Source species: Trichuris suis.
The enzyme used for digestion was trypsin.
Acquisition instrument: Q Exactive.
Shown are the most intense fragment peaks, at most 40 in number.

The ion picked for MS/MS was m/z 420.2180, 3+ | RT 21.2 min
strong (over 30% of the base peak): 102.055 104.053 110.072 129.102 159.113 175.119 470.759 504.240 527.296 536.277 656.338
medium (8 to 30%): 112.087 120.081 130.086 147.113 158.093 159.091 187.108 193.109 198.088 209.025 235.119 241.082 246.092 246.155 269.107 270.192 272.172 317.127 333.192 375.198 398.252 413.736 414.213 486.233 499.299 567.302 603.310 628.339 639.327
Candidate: RLQEEVEEAR
Match confidence: confident
PTMs: none; Calculated monoisotopic mass: 1257.6313 Da; Bonds covered: 8 of 9; Precursor neutral mass: 1257.632 Da
Fragment annotation: 175.119: y1, 246.155: y2, 375.198: y3, 504.240: y4, 603.310: y5, 270.192: b2, 398.252: b3, 527.296: b4, 656.338: b5, 158.093: y1-NH3, 486.233: y4-H2O, 499.299: a4, 628.339: a5, 414.213: precursor-H2O^3, 102.055: E immonium, 112.087: R-NH3 immonium